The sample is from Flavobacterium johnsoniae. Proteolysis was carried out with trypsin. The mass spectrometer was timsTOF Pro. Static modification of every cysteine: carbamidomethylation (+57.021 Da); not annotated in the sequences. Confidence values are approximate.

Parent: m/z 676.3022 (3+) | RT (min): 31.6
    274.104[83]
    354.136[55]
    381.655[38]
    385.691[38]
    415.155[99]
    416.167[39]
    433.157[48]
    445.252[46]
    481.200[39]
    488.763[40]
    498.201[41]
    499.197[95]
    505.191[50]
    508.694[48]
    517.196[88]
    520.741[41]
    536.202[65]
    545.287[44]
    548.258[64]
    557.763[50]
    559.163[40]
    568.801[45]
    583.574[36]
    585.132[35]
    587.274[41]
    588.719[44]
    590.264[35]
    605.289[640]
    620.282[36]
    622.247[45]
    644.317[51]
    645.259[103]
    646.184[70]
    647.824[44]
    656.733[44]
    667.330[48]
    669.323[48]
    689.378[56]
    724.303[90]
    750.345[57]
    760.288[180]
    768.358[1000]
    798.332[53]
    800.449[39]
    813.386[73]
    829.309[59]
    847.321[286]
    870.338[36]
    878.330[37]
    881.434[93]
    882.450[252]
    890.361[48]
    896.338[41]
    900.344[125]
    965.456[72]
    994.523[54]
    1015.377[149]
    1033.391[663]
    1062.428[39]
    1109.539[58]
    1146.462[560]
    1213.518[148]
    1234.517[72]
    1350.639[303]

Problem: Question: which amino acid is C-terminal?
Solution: Lysine, i.e. K.

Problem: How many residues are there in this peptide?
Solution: Length: 19 residues.

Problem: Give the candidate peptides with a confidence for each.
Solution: HSEGSFDSADLIYGGDTQK (secure, 99%)

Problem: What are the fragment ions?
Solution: 274.104 [int. SEG], 354.136 [b3], 415.155 [b8-H2O++], 488.763 [y9-H2O++], 498.201 [b5], 517.196 [b10++], 548.258 [y5], 587.274 [y6-H2O], 605.289 [y6], 645.259 [b6], 750.345 [y7-H2O], 760.288 [b7], 768.358 [y7], 829.309 [b8-H2O], 847.321 [b8], 881.434 [y8], 900.344 [b9-H2O], 994.523 [y9], 1015.377 [b10-H2O], 1033.391 [b10], 1109.539 [y10], 1146.462 [b11]

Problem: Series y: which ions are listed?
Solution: y5, y6, y7, y8, y9 and y10.